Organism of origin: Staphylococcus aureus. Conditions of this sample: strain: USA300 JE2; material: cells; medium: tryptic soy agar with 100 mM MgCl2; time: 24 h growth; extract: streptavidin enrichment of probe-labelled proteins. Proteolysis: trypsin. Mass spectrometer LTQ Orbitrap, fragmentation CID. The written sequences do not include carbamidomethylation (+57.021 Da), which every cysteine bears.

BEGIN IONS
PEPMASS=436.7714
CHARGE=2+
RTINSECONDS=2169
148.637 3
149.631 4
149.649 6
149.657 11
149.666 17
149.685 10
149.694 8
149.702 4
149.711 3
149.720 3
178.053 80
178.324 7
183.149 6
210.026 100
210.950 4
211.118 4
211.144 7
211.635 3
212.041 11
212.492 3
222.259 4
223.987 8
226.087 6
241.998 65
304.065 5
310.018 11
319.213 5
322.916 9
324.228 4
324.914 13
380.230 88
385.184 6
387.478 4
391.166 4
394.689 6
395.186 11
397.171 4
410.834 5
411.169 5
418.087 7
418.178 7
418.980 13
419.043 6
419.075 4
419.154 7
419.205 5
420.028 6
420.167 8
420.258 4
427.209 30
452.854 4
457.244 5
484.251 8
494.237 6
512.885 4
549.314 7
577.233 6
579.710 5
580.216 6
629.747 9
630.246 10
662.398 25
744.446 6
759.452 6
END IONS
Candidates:
1. LPLLNFR, 70%
Observed mass: 871.528 Da
Matched peaks: {"y6 2+": 380.230, "y5": 662.398, "b2": 211.144, "y4": 549.314, "y6": 759.452, "a2": 183.149, "y3-NH3": 419.205, "b3": 324.228}